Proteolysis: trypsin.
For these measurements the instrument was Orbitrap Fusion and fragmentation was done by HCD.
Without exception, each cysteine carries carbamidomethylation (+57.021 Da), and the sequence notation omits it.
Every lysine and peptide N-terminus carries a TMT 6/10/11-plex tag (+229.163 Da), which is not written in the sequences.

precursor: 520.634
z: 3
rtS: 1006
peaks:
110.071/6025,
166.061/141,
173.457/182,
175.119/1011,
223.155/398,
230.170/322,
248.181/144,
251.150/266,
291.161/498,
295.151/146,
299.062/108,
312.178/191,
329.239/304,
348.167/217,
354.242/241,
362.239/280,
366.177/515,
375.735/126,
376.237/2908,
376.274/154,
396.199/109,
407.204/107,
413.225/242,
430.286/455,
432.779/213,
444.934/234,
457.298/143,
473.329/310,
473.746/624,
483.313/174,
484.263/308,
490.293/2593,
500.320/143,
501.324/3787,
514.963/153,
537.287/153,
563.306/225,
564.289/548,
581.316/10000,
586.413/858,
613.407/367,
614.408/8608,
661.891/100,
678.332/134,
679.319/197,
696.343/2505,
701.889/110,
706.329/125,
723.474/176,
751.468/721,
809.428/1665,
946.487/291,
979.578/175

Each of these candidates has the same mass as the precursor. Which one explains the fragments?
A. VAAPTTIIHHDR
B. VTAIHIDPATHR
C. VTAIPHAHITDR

VTAIHIDPATHR, candidate B.

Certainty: confident
Interpreted peaks: 581.316 y5, 614.408 b4, 110.071 imm H, 501.324 b3, 376.237 b5^2+, 490.293 b7^2+, 696.343 y6, 809.428 y7, 175.119 y1, 586.413 a4, 751.468 b5, 473.746 y8^2+, 564.289 y5-NH3, 366.177 internal-HID, 291.161 y5^2+, 430.286 b2, 223.155 internal-IH-CO, 230.170 whole tag, 473.329 a3, 484.263 y4, 329.239 b1, 946.487 y8, 251.150 internal-IH, 413.225 y3, 563.306 y5-H2O, 432.779 b6^2+, 679.319 y6-NH3, 312.178 y2, 723.474 a5, 979.578 b7, 483.313 b3-H2O, 514.963 precursor-NH3^3+, 295.151 y2-NH3, 678.332 y6-H2O, 396.199 y3-NH3, 407.204 internal-PATH